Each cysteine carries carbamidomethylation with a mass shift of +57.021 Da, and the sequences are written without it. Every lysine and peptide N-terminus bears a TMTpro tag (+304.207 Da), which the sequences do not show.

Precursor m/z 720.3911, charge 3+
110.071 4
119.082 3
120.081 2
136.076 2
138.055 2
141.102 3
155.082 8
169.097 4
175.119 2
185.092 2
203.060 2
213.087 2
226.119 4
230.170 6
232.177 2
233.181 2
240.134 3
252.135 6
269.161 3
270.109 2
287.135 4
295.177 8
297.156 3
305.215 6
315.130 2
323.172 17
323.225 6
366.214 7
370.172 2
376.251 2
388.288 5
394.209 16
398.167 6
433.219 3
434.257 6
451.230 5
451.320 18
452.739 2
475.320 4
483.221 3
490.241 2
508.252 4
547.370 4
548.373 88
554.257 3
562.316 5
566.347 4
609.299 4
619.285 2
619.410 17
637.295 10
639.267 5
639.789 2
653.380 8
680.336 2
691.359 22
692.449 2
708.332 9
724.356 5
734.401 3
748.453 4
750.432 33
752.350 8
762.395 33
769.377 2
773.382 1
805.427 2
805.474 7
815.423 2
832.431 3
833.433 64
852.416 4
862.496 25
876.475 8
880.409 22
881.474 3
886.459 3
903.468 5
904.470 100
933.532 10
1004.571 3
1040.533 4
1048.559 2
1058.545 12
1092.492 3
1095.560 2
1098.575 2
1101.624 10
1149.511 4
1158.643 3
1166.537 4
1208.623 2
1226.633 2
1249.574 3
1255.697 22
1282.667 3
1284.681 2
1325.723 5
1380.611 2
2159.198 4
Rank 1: EQEAAAPGPAAGGEAPK
Certainty: high, 99%
Modifications: only the fixed ones
Precursor mass error: -0.0 ppm
Explained intensity: 69%
Bonds covered: 16 of 16
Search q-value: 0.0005
From protein: Brain acid soluble protein 1 (Basp1, Q05175)
Residues: 106-122
Taxon: Rattus norvegicus
Neutral mass: 2158.151 Da
Marked peaks:
904.470 b(6)+
548.373 y(2)+
833.433 b(5)+
762.395 b(4)+
862.496 y(6)+
1255.697 y(11)+
691.359 b(3)+
451.320 y(1)+
323.172 internal APGP
619.410 y(3)+
394.209 internal PGPAA
1058.545 b(8)+
933.532 y(7)+
1101.624 y(9)+
155.082 internal PG
876.475 a(6)+
805.474 y(5)+
366.214 y(4)-NH3++
252.135 internal PGP
434.257 b(1)+
305.215 cleaved tag
451.230 internal PGPAAG
562.316 b(2)+
169.097 internal AP
226.119 internal APG
1040.533 b(8)-H2O+
748.453 y(4)+
240.134 internal AAP
141.102 internal AP-CO
734.401 a(4)+
297.156 internal AAPG
483.221 internal PAAGGE
886.459 b(6)-H2O+
1158.643 y(10)+
1004.571 y(8)+
315.130 internal AGGE
1226.633 b(10)+
815.423 b(5)-H2O+
1208.623 b(10)-H2O+

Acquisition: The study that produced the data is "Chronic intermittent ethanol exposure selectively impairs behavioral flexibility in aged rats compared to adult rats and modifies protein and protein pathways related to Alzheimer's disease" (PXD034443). Species sampled: Rattus norvegicus. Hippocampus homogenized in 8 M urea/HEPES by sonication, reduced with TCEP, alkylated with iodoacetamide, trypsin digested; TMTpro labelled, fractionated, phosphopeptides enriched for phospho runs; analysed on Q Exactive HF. Sample details: material: hippocampus; time: young adult (8 weeks old at start); tmt mix: ethanol gavage and water gavage rats; fraction: 11. Protein cleavage by trypsin. The experiment used Q Exactive HF as its mass spectrometer.